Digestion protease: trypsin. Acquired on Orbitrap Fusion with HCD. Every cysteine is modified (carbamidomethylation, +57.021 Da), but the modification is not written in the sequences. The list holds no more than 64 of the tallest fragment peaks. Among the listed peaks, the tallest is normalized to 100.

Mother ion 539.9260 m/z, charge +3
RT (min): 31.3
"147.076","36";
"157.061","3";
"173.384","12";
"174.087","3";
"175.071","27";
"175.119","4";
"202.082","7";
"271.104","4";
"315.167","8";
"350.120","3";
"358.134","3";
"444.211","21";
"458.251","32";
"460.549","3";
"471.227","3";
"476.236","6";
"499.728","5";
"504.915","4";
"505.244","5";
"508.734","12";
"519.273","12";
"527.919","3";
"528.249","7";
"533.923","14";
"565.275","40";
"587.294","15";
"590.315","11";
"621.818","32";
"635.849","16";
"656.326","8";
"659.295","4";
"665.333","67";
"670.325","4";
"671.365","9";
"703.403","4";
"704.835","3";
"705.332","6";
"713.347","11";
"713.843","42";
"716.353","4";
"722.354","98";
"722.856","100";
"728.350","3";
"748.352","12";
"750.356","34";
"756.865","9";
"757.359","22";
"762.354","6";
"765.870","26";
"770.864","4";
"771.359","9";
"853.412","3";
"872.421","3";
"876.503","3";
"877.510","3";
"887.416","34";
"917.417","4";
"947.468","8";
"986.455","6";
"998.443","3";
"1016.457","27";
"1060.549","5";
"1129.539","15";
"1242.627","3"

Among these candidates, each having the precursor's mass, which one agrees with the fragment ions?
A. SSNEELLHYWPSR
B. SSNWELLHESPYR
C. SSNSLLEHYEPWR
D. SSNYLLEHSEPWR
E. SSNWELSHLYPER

C - SSNSLLEHYEPWR.

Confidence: secure, 99%
Ions assigned:
mz,ion
147.08,a2
157.06,b2-H2O
174.09,SN-CO internal
175.07,b2
175.12,y1
202.08,SN internal
271.10,b3-H2O
315.17,NSL internal
358.13,b4-H2O
444.21,y6^2
458.25,y3
499.73,y7-H2O^2
508.73,y7^2
533.92,precursor-H2O^3
565.28,y8^2
587.29,y4
621.82,y9^2
656.33,y10-H2O^2
665.33,y10^2
713.35,b7-H2O
713.84,y11-NH3^2
722.35,y11^2
722.86,y11^2 13C
750.36,y5
756.87,y12-H2O^2
757.36,y12-NH3^2
765.87,y12^2
887.42,y6
998.44,y7-H2O
1016.46,y7
1129.54,y8
1242.63,y9
Further peaks fit a co-eluting peptide: MM[Oxidation]APILDEIAEDKK [z=3] - b3 350.12, y4 519.27, y5 590.32, y6 703.40, y8 947.47, y9 1060.55